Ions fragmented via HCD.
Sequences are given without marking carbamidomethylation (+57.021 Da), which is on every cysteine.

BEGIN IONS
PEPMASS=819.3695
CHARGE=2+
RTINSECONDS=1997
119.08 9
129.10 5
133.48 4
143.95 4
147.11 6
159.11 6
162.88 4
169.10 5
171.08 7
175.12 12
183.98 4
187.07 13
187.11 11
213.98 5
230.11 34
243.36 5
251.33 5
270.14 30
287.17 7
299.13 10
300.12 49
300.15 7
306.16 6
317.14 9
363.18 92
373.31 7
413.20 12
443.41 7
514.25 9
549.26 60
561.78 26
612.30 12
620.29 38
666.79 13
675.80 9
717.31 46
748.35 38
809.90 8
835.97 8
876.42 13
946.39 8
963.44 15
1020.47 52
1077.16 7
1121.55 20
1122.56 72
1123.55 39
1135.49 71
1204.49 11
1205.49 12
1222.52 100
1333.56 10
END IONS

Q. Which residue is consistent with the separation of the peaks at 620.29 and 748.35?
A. That is a gap of 128.06, so it matches glutamine (Q) (residue mass 128.06).

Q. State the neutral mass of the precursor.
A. Take the m/z, subtract 1.00728, multiply what remains by 2, and you get 1636.724 Da.

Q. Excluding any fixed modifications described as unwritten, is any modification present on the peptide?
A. Yes. Present: deamidation on N6.

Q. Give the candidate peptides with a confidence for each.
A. VSTQSN[+0.9840]GSQQAWGMR
Certainty: confident, 99%
Lower-ranked matches: n/a

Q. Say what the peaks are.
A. 175.12 (y1), 306.16 (y2), 363.18 (y3), 549.26 (y4), 620.29 (y5), 748.35 (y6), 876.42 (y7), 963.44 (y8), 1020.47 (y9), 1135.49 (y10), 1222.52 (y11), 675.80 (y12++), 187.11 (b2), 1205.49 (y11-NH3), 1333.56 (y12-NH3), 666.79 (y12-H2O++), 717.31 (y13-H2O++), 169.10 (b2-H2O), 270.14 (b3-H2O), 159.11 (a2), 230.11 (TQ internal), 299.13 (STQ-H2O internal), 317.14 (STQ internal)

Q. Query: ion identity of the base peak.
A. The signal at m/z 1222.52 is annotated y11: the last 11 residues (SNGSQQAWGMR), charge 1+.

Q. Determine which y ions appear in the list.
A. y1, y2, y3, y4, y5, y6, y7, y8, y9, y10, y11 and y12.

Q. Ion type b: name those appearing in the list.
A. b2.